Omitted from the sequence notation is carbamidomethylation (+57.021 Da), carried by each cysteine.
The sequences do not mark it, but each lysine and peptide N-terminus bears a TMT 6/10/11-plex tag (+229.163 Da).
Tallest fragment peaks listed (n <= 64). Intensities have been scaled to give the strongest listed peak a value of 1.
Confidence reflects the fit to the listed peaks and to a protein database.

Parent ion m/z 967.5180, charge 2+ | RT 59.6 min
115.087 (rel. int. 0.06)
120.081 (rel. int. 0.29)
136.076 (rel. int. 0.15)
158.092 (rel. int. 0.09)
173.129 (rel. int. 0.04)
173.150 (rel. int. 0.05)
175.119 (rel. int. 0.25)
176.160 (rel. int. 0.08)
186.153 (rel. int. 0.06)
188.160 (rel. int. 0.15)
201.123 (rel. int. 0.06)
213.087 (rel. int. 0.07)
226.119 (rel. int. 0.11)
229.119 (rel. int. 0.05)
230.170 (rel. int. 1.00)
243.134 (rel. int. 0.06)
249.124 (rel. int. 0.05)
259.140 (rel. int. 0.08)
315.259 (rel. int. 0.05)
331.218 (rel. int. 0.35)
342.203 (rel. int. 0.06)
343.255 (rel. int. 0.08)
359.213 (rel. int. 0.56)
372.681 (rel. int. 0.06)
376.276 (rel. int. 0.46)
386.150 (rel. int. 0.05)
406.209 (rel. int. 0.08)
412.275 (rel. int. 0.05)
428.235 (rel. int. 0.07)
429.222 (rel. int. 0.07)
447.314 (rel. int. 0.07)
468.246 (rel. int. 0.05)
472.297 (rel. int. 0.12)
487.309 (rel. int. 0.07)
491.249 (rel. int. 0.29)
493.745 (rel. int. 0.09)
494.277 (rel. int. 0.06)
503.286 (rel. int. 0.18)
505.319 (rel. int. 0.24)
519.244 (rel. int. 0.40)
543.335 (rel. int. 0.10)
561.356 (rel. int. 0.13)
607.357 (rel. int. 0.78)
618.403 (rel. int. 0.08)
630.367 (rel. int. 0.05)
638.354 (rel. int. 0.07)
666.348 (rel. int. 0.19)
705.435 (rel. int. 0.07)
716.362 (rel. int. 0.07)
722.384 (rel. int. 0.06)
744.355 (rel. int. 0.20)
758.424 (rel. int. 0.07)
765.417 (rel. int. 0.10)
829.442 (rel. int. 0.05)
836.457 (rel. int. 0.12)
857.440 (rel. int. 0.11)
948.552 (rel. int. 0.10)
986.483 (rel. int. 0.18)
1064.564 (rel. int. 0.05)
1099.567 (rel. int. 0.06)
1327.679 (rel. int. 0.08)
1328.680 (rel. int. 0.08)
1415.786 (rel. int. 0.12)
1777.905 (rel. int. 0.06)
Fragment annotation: 175.12 [y1 +R], 494.28 [y4 +AFT], 607.36 [y5 +L], 722.38 [y6 +D], 948.55 [y8 +LL], 1415.79 [y12], 359.21 [b1 +E], 519.24 [b2 +C], 744.36 [b4 +PQ], 857.44 [b5 +L], 986.48 [b6 +E], 1099.57 [b7 +L], 1327.68 [b9 +LD], 158.09 [y1-NH3], 259.14 [y2-NH3], 406.21 [y3-NH3], 331.22 [a1], 491.25 [a2], 716.36 [a4], 829.44 [a5], 201.12 [LD-CO internal], 226.12 [PQ internal], 229.12 [LD internal], 243.13 [LE internal], 249.12 [FT internal], 342.20 [LLD internal], 386.15 [CPQ internal], 468.25 [PQLE internal], 120.08 [F immonium], 230.17 [whole tag], 1328.68 [b9 13C]
Peptide call: ECPQLELLDLAFTR
Conf.: 99%
PTMs: only the fixed ones
Monoisotopic mass: 1933.0182 Da
Bonds covered: 10 of 13
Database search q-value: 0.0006
Order not fixed by the main ion series: P3-Q4, A11-T13

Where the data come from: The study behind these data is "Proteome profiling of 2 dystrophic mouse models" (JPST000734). Sampled organism(s): Mus musculus. The sample: strain: C57BL/6 background; material: tibialis anterior muscle; health: mixed: healthy and Duchenne muscular dystrophy models; multiplexed genotypes: wild type, mdx, mdx52 (3 mice each); fraction: IEF fraction 22. The protein sample was treated with trypsin for digestion. Fragmentation: HCD; instrument: Q Exactive.